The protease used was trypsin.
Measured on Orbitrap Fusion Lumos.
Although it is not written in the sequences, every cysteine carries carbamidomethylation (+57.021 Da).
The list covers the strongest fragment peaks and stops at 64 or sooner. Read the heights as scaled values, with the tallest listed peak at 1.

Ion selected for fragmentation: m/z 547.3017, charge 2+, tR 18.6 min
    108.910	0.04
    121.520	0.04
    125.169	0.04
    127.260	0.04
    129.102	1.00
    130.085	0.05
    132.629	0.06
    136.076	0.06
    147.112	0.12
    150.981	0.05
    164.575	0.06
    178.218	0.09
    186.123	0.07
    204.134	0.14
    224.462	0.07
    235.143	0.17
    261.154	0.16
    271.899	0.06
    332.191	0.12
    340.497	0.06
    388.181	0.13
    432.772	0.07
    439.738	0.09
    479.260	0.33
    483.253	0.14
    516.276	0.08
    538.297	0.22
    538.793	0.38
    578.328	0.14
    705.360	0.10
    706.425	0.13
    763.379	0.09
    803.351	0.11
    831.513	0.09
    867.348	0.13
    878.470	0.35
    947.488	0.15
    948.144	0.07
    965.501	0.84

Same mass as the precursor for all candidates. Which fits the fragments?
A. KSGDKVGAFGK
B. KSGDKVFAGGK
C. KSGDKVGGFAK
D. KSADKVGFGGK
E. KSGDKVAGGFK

KSGDKVFAGGK (B). The number of matched b and y ions is 12 for A, 14 for B, 11 for C, 8 for D and 11 for E.

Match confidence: confident, 99%
Assignments:
| m/z | ion |
|---|---|
| 129.10 | y1-H2O |
| 965.50 | y10 |
| 538.79 | prec-NH3^2 |
| 878.47 | y9 |
| 479.26 | y5 |
| 538.30 | prec-H2O^2 |
| 261.15 | y3 |
| 947.49 | b10 |
| 204.13 | y2 |
| 483.25 | y10^2 |
| 578.33 | y6 |
| 706.43 | y7 |
| 388.18 | b4 |
| 332.19 | y4 |
| 147.11 | y1 |
| 439.74 | y9^2 |
| 516.28 | b5 |
| 186.12 | y2-H2O |
| 130.09 | y1-NH3 |